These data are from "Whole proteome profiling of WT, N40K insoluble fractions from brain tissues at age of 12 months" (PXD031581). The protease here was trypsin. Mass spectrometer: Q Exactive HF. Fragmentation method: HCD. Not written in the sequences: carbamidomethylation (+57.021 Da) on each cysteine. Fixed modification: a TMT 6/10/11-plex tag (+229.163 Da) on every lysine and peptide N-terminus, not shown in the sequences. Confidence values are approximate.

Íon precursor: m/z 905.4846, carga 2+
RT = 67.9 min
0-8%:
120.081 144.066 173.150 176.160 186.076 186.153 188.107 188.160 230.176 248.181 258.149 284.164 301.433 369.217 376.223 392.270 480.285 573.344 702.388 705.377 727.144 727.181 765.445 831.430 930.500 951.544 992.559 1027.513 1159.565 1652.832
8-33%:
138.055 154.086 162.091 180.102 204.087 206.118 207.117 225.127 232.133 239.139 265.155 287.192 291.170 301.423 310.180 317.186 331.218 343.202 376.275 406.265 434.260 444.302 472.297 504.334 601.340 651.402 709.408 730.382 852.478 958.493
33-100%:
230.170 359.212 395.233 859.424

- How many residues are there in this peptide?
  Length: 11 residues.

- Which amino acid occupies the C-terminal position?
  Lysine, symbol K.

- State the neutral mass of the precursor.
  1808.955 Da, found by subtracting 1.00728 from the m/z and multiplying the difference by 2.

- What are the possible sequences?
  {"ELEEEVSNFQK": "99%"}

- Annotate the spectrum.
  120.081 (imm(F)); 230.170 (cleaved tag); 331.218 (a1); 359.212 (b1); 376.275 (y1); 444.302 (a2); 472.297 (b2); 504.334 (y2); 573.344 (a3); 601.340 (b3); 651.402 (y3); 702.388 (a4); 730.382 (b4); 765.445 (y4); 831.430 (a5); 852.478 (y5); 859.424 (b5); 930.500 (a6); 951.544 (y6); 958.493 (b6); 1027.513 (b7-H2O); 1159.565 (b8)

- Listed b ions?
  b1, b2, b3, b4, b5, b6 and b8.

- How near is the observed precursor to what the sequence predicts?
  The m/z calculates to 905.4854, so the error is -0.9 ppm.

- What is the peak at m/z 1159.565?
  The peak at m/z 1159.565 is b8: the first 8 residues (ELEEEVSN), charge 1+.